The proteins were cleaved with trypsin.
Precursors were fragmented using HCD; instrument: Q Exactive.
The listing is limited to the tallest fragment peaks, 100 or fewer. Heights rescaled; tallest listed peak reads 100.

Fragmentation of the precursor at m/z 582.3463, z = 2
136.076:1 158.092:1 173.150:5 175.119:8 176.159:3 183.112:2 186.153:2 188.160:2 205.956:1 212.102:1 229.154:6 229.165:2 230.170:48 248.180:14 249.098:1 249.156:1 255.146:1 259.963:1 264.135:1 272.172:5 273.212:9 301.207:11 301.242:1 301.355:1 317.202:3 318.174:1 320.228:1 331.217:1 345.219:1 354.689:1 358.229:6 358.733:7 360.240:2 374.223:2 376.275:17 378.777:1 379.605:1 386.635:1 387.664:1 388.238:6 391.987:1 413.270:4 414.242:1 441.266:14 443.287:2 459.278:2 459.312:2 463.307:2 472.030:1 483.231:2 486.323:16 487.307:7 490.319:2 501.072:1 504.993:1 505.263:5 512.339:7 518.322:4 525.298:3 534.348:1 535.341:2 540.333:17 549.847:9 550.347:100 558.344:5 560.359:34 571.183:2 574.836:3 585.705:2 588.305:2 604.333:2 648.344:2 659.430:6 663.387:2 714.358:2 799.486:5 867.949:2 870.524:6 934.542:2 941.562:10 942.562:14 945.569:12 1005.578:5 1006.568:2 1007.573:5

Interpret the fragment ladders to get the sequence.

The neutral mass of the precursor (m/z 582.3463, 2+) is 1162.678 Da.

We read the y series from the C-terminus, starting from water plus a proton (19.018):
y1 376.275: +357.257 = K(+229.16)
y2 463.307: +87.032 = S
y3 560.359: +97.052 = P
y4 659.430: +99.071 = V
The last y ion falls 504.26 short of MH+, which corresponds to tentatively M(+15.99) + Q, after taking off the terminal +229.16, order unknown

b ions in order from the N-terminus, measured from a proton (1.007):
b1 301.207: +300.200 = A with the terminal +229.16
b2 358.229: +57.022 = G
b3 505.263: +147.034 = M(+15.99)
b4 604.333: +99.070 = V
Gap from the last b ion to MH+ - H2O: 541.34 = residues left unassigned

Spectrum assigned to [TMT6plex]-AGM[Oxidation]VPSK[TMT6plex] (calc. 1162.679 Da).

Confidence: 99%
Peak identities:
230.170	whole tag
273.212	a1
301.207	b1
358.229	b2
376.275	y1
441.266	b3-CH4SO
463.307	y2
505.263	b3
540.333	b4-CH4SO
550.347	prec-CH4SO++
560.359	y3
604.333	b4
659.430	y4
799.486	y6-CH4SO